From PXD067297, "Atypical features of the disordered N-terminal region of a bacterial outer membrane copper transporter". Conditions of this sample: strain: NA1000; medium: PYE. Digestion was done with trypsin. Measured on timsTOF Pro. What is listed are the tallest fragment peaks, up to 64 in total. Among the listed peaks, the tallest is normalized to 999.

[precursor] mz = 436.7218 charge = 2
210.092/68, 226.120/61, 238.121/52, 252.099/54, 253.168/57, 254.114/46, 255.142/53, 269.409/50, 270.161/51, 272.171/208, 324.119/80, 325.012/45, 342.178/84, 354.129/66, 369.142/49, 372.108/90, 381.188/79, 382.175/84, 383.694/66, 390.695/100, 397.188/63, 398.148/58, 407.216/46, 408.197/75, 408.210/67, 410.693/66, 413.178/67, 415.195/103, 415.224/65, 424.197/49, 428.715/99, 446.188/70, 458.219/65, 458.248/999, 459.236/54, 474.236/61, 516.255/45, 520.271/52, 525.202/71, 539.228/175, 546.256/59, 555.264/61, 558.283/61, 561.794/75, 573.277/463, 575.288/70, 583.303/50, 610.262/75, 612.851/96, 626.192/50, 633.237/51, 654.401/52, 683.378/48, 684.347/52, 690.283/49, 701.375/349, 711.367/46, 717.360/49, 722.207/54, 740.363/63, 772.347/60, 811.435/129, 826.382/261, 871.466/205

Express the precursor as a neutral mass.
Neutral mass: 871.429 Da; formula: (m/z − 1.00728) × 2.

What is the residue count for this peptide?
7 residues long.

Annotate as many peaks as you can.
[(272.171, "y2"), (458.248, "y3"), (573.277, "y4"), (701.375, "y5"), (408.210, "y6^2"), (415.195, "b4"), (255.142, "y2-NH3"), (555.264, "y4-H2O"), (684.347, "y5-NH3"), (397.188, "b4-H2O")]

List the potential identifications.
GNKDWPR
Match confidence: 0.99